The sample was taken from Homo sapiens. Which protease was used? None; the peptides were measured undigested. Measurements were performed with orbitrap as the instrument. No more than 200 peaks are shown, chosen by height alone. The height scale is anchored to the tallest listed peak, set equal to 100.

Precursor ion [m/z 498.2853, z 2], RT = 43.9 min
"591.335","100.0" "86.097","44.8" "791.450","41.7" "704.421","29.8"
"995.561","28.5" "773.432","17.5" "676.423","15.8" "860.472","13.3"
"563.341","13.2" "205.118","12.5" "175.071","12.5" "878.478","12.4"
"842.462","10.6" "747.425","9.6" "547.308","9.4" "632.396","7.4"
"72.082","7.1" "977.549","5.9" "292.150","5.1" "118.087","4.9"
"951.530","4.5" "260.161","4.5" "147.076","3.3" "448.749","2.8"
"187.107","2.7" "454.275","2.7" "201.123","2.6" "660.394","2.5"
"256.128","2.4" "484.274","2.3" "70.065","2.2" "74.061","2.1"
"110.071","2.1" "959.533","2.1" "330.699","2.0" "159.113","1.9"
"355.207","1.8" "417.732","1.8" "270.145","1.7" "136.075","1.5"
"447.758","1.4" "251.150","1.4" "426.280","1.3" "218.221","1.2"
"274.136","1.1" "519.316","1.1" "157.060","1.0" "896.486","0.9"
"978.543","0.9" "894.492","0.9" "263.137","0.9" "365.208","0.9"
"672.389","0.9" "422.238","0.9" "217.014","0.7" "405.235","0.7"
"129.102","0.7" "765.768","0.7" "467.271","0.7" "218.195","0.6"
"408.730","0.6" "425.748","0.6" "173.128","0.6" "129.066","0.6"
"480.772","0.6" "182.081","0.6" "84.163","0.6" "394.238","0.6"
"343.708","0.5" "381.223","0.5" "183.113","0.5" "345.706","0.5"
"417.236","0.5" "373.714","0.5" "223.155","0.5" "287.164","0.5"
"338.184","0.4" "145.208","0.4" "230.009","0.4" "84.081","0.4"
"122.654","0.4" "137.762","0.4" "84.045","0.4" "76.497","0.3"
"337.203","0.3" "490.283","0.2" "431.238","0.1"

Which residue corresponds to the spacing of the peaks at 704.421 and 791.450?
Here the gap is 87.029, a match for serine (S) with its residue mass of 87.032.

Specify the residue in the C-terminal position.
Valine (V)

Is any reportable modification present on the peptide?
No reportable modification.

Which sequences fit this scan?
TPRVHISSV
Probability: 99%

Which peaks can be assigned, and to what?
ion	m/z
immonium P	70.065
immonium V	72.082
a1	74.061
immonium L/I	86.097
immonium H	110.071
y1	118.087
internal-SS-CO	147.076
internal-SS-H2O	157.060
internal-IS-CO	173.128
internal-SS	175.071
internal-IS-H2O	183.113
y2-H2O	187.107
internal-IS	201.123
y2	205.118
internal-HI-CO	223.155
internal-HI	251.150
y3-H2O	274.136
b5-H2O^2	287.164
y3	292.150
b3-NH3	338.184
b6-H2O^2	343.708
b3	355.207
y4	405.235
a4	426.280
y8^2	447.758
b4	454.275
internal-PRVH	490.283
a5	563.341
b5	591.335
a6	676.423
b6	704.421
b7-H2O	773.432
b7	791.450
b8-H2O	860.472
b8	878.478
prec	995.561

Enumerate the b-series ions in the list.
b3, b4, b5, b6, b7 and b8.

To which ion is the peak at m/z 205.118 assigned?
At m/z 205.118: y2, corresponding to the last 2 residues (SV), charge 1+.

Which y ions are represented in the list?
y1, y2, y3, y4 and y8.

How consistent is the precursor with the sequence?
The m/z should be 498.2853 in theory, so the error is +0.1 ppm.